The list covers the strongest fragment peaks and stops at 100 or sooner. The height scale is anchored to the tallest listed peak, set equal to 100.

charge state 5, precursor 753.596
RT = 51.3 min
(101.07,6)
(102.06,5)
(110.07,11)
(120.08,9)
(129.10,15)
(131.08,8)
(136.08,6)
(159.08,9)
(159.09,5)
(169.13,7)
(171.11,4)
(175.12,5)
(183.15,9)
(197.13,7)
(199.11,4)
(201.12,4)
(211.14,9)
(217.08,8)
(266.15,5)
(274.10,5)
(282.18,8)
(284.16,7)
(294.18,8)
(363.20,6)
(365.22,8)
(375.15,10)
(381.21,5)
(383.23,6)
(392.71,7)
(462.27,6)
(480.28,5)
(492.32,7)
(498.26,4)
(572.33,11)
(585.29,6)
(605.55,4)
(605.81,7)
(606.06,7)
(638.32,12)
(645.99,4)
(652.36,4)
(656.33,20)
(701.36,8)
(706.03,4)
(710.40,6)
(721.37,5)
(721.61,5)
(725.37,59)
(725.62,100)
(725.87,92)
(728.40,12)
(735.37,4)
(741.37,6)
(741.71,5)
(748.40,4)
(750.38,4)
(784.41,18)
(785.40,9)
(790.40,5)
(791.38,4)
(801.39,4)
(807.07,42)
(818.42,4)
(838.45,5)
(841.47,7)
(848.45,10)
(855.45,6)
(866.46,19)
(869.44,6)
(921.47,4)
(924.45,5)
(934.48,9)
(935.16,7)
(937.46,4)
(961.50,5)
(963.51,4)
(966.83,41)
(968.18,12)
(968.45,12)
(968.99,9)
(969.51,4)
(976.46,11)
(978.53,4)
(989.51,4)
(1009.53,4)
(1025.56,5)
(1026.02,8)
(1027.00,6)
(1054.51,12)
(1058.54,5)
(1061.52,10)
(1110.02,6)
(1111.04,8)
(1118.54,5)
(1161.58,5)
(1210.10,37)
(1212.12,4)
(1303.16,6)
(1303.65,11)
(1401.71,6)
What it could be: {"SADTPLAPLPPVSVPTVADQVWRMWQHPDFHIR": "probable"}
Modified residues: none | Formula: C173H259N47O46S | Monoisotopic mass: 3762.9093 Da | Matched intensity: 39% | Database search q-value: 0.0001 | Order not shown by the fragments: S1-A2, P5-L6, P8-L9, P11-V12, S13-V14, A18-D19, Q20-Q26, P28-D29, F30-I32
Peak labels: 101.07 is imm(Q) | 110.07 is imm(H) | 120.08 is imm(F) | 131.08 is a2 | 159.08 is b2 | 159.09 is imm(W) | 175.12 is y1 | 266.15 is int. PVS-H2O | 274.10 is b3 | 282.18 is int. PLA | 284.16 is int. PVS | 294.18 is int. PPV | 375.15 is b4 | 381.21 is int. PPVS | 383.23 is int. TPLA | 392.71 is y6²⁺ | 492.32 is int. PLAPL | 572.33 is y4 | 585.29 is b6 | 638.32 is b7-H2O | 645.99 is y14³⁺ | 656.33 is b7 | 735.37 is b8-H2O | 784.41 is y6 | 807.07 is y19³⁺ | 848.45 is b9-H2O | 866.46 is b9 | 921.47 is y7 | 934.48 is y23³⁺ | 963.51 is b10 | 966.83 is y24³⁺ | 1061.52 is y16²⁺ | 1111.04 is y17²⁺ | 1161.58 is y18²⁺ | 1210.10 is y19²⁺ | 1303.16 is y21²⁺ | 1303.65 is y21²⁺ M+1

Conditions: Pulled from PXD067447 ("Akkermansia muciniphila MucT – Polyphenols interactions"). The sample comes from Akkermansia muciniphila ATCC BAA-835. Proteins were digested with trypsin. Mass spectrometer Orbitrap Exploris 480, fragmentation HCD.